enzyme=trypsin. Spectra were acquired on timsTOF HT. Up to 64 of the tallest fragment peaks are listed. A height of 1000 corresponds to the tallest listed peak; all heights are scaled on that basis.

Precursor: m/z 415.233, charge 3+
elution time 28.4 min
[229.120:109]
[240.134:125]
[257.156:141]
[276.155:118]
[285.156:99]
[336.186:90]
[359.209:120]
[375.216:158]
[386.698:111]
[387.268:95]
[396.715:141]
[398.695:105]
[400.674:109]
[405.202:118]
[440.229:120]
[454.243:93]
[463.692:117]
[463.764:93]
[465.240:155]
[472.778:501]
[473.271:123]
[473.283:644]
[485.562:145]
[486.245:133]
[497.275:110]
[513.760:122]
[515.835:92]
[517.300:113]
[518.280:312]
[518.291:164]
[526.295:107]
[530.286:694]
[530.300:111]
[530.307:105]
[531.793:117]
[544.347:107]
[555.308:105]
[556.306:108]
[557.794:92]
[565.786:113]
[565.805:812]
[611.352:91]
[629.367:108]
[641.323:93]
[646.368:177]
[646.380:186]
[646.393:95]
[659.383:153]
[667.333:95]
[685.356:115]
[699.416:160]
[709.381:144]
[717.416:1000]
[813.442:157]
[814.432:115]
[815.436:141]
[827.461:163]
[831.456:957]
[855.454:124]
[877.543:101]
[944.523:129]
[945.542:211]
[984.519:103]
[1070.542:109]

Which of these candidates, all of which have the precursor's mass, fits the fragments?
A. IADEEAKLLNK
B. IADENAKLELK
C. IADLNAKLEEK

C (IADLNAKLEEK). The number of matched b and y ions is 4 for A, 6 for B and 9 for C.

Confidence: firm, 99%
Assigned peaks: y2 276.155, y4 518.280, y5 646.380, y6 717.416, y6++ 359.209, y7 831.456, y8++ 472.778, y9++ 530.286, y10++ 565.805, y7-H2O 813.442, y7-NH3 814.432, y8-H2O++ 463.764, b7-NH3 709.381, int DL 229.120